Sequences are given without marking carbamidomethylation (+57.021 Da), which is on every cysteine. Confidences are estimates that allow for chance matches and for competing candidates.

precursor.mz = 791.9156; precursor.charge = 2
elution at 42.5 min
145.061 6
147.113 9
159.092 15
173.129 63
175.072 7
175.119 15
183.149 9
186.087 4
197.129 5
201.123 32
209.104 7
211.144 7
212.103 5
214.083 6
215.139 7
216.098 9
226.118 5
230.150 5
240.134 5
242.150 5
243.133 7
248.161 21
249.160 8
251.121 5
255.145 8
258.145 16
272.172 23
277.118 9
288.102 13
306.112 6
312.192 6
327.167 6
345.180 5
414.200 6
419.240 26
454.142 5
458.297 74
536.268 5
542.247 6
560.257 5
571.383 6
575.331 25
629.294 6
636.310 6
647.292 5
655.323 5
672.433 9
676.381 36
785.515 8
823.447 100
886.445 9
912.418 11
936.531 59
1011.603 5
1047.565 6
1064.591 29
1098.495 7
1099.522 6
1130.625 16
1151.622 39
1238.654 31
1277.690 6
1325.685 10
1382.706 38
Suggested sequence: SLGSSSQIFTGVFPR [99%]
Formula: C71H111N19O22; Calculated monoisotopic mass: 1581.8151 Da; Mass error: +1.0 ppm; Neutral mass: 1581.817 Da; Order not fixed by the main ion series: S1-L2, G11-V12
Identified fragments: 145.061: int GS; 173.129: a2; 175.072: int SS; 175.119: y1; 201.123: b2; 216.098: int SQ; 230.150: a3; 240.134: b3-H2O; 242.150: int QI; 255.145: y2-NH3; 258.145: b3; 272.172: y2; 327.167: b4-H2O; 345.180: b4; 414.200: b5-H2O; 419.240: y3; 575.331: y5; 629.294: b7-H2O; 676.381: y6; 823.447: y7; 936.531: y8; 1047.565: y9-NH3; 1064.591: y9; 1151.622: y10; 1238.654: y11; 1325.685: y12; 1382.706: y13

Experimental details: Material from Arabidopsis thaliana was analysed. Experimental condition: strain: Columbia-0; material: germinating seeds; genotype: wild type; extract: total protein, chloroform/methanol precipitation, tryptic digest. The digestion used trypsin. The instrument was Q Exactive HF, and the fragmentation method was HCD.